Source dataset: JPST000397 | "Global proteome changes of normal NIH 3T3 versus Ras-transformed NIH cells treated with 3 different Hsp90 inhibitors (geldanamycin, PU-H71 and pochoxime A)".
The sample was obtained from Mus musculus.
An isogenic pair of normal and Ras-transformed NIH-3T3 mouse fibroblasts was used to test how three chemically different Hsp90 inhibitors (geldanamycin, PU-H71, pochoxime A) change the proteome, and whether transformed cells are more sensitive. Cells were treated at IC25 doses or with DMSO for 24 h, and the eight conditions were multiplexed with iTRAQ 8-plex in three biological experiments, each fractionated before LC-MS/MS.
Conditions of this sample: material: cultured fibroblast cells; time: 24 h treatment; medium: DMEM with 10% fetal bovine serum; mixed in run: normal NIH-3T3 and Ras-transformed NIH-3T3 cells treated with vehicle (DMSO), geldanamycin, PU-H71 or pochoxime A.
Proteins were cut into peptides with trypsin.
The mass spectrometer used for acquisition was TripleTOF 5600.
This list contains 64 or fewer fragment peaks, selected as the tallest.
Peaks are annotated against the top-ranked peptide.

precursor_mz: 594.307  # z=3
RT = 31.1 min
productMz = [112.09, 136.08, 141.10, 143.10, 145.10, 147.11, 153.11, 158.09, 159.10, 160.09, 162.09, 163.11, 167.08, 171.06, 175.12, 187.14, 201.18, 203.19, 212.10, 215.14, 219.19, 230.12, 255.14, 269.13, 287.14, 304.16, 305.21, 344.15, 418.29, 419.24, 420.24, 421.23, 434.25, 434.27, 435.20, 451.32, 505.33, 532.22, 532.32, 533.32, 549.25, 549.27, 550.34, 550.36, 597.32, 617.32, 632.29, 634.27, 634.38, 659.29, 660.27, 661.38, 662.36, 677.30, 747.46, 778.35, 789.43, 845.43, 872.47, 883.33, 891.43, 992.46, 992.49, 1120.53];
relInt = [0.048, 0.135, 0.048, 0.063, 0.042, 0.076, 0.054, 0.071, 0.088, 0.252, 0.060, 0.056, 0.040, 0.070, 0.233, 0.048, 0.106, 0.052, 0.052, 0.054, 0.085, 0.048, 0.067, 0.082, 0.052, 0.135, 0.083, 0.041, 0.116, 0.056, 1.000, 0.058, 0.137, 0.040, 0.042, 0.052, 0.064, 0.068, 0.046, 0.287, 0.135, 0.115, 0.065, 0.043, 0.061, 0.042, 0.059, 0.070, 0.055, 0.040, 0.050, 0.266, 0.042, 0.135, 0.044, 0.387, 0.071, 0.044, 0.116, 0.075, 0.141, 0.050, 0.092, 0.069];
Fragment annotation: 175.12 y1 +R, 304.16 y2 +E, 435.20 y3 +M, 549.25 y4 +N, 677.30 y5 +Q, 778.35 y6 +T, 891.43 y7 +L, 1120.53 y9 +QT, 420.24 b1 +(+304.21)-D, 533.32 b2 +I, 661.38 b3 +Q, 789.43 b4 +Q, 158.09 y1-NH3, 532.22 y4-NH3, 659.29 y5-H2O, 872.47 b5-H2O, 505.33 a2, 212.10 int QT-H2O, 230.12 int QT, 344.15 int TQN, 112.09 Imm-R-NH3, 305.21 tag ion
Peptide call: (+304.21)-DIQQTLTQNMER (confident, 99%)
Modified residues: an iTRAQ 8-plex tag on the N-terminus; Calculated mass: 1779.9092 Da; Share of listed intensity explained: 55%; Organism: Mus musculus; Measured neutral mass: 1779.899 Da